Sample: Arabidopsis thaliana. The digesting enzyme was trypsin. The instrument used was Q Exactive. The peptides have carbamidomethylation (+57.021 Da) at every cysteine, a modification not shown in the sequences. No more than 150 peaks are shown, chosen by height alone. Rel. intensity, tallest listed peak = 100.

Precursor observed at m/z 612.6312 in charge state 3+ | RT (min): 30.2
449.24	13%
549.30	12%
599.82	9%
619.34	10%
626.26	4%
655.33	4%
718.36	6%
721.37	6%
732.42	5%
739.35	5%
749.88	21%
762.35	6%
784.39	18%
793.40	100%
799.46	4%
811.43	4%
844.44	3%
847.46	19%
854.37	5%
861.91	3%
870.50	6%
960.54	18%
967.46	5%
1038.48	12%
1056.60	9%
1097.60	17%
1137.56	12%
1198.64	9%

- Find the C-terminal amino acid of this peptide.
  It is lysine (K).

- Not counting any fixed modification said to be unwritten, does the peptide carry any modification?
  The answer is no.

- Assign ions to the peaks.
  y5 = 449.24 | y7 +AV = 619.34 | y8 +L = 732.42 | y9 +D = 847.46 | y10 +L = 960.54 | y11 +H = 1097.60 | y11^2 = 549.30 | y12 +T = 1198.64 | y12^2 = 599.82 | y14^2 +NE = 721.37 | y15^2 +G = 749.88 | y16^2 +S = 793.40 | y13-18^2 = 655.33 | y16-18^2 = 784.39

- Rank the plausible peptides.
  SYSGNETHLDLAVASGSK (prob. 0.99)

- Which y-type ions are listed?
  y5, y7, y8, y9, y10, y11, y12, y14, y15 and y16.

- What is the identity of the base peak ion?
  You are looking at y16^2 at m/z 793.40, which corresponds to the last 16 residues (SGNETHLDLAVASGSK), charge 2+.